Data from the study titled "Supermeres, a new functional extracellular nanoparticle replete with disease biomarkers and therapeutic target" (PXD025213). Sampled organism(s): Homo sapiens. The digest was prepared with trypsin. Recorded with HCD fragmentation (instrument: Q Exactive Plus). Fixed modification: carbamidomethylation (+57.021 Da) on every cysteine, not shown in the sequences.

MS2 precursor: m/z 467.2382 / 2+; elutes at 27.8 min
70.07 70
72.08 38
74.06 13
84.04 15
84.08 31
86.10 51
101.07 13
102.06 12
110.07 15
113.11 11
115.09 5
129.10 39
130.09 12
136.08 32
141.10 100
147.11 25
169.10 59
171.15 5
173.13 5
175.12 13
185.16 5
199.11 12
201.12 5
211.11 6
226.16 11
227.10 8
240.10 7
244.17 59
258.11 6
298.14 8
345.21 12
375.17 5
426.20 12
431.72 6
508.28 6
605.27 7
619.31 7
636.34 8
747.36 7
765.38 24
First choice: (+26)-AAEQYTPK
Match confidence: fairly confident, 85%
Other candidates: something else (doubtful, 15%)
Mods: an acetaldehyde adduct on the N-terminus; Theoretical neutral mass: 932.4603 Da; Precursor mass error: +1.6 ppm; Share of listed intensity explained: 77%; Cleavages seen: 6 of 7; From protein: Fatty acid synthase (FASN, P49327); Residues: 2429-2436; Precursor neutral mass: 932.462 Da; Order not fixed by the main ion series: A1-A2
Matched peaks:
70.07 70 immonium P
72.08 38 ?
74.06 13 immonium T
84.04 15 immonium E-H2O
84.08 31 immonium K-NH3
86.10 51 ?
101.07 13 immonium Q
102.06 12 immonium E
110.07 15 ?
113.11 11 ?
115.09 5 ?
129.10 39 y(1)-H2O
130.09 12 y(1)-NH3
136.08 32 immonium Y
141.10 100 a(2)
147.11 25 y(1)
169.10 59 b(2)
171.15 5 ?
173.13 5 ?
175.12 13 ?
185.16 5 ?
199.11 12 int(TP)
201.12 5 ?
211.11 6 ?
226.16 11 y(2)-H2O
227.10 8 ?
240.10 7 int(EQ-H2O)
244.17 59 y(2)
258.11 6 int(EQ)
298.14 8 b(3)
345.21 12 y(3)
375.17 5 ?
426.20 12 b(4)
431.72 6 ?
508.28 6 y(4)
605.27 7 ?
619.31 7 y(5)-NH3
636.34 8 y(5)
747.36 7 y(6)-H2O
765.38 24 y(6)